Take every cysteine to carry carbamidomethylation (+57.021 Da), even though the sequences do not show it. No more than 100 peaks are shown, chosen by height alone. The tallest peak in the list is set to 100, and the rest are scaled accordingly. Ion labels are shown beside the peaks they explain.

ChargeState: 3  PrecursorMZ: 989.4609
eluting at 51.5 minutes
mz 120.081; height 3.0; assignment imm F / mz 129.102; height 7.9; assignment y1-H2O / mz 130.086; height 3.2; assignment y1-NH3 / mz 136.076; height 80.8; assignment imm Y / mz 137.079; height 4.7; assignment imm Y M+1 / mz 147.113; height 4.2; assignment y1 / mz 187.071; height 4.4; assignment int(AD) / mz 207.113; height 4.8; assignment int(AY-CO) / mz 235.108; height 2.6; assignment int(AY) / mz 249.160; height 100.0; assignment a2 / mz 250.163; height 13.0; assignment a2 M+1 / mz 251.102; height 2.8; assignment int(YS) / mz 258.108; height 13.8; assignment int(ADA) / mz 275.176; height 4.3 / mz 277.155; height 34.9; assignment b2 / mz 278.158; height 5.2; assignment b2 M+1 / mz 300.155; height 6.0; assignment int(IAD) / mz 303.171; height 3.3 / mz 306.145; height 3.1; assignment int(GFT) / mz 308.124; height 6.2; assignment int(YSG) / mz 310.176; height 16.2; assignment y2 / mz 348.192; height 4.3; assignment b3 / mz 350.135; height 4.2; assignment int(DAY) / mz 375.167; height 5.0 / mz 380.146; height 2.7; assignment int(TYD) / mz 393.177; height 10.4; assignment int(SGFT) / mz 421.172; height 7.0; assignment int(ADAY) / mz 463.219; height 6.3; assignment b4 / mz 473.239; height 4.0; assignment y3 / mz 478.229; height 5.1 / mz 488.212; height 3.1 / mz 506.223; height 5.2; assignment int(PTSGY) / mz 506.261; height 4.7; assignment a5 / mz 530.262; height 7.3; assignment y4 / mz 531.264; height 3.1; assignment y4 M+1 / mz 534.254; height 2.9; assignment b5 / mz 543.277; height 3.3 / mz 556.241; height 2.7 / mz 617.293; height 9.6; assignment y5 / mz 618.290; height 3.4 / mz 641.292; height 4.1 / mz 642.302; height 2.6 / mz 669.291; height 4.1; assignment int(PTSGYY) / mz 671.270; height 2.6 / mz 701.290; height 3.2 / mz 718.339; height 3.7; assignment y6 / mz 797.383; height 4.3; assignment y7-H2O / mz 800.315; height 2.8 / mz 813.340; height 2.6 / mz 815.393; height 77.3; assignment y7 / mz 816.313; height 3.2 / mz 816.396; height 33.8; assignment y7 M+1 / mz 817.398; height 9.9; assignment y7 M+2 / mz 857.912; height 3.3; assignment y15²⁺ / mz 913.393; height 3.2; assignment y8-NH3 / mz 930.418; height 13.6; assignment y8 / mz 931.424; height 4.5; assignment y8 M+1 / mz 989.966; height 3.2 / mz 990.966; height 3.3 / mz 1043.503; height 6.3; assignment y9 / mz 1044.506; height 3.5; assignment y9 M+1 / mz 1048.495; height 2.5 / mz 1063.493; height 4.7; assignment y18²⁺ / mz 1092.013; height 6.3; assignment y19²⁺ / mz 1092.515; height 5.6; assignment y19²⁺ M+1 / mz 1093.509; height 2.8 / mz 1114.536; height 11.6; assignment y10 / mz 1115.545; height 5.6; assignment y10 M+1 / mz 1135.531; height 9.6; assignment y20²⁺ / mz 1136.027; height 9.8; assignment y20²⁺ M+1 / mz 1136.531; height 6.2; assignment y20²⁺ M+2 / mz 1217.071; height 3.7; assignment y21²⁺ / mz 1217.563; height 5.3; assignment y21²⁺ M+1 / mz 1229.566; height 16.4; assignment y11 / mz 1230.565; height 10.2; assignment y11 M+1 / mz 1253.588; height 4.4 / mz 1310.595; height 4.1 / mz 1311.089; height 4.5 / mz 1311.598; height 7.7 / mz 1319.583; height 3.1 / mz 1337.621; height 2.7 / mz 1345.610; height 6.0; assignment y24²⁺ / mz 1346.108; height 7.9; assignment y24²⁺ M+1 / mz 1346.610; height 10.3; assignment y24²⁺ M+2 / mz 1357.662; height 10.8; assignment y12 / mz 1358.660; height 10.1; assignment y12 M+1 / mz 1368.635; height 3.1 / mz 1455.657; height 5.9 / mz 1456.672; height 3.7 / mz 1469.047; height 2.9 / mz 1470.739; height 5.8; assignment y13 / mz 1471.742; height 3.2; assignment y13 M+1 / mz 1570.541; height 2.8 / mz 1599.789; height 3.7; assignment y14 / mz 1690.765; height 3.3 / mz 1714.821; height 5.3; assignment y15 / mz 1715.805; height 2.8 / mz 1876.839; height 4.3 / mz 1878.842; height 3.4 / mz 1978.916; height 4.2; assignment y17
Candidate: YIADAYSGFTYDQ[Deamidated]LKDALDPTSGYYK (99%)
Calculated mass: 2965.3546 Da; Cleavages seen: 23 of 25; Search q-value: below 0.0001; Observed mass: 2965.361 Da; Order taken from the database: Y1-I2, T10-Y11

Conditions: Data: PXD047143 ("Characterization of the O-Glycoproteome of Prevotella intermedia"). Organism: Prevotella intermedia ATCC 25611 = DSM 20706. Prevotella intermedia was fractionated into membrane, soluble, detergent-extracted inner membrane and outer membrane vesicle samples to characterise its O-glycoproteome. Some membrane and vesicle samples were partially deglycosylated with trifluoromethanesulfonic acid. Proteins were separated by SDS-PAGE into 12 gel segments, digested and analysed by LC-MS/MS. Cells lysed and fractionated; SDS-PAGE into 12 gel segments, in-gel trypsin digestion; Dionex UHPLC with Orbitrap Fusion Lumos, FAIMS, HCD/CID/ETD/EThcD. The sample: strain: ATCC 25611. The digestion used trypsin. Note that the instrument was Orbitrap Fusion Lumos.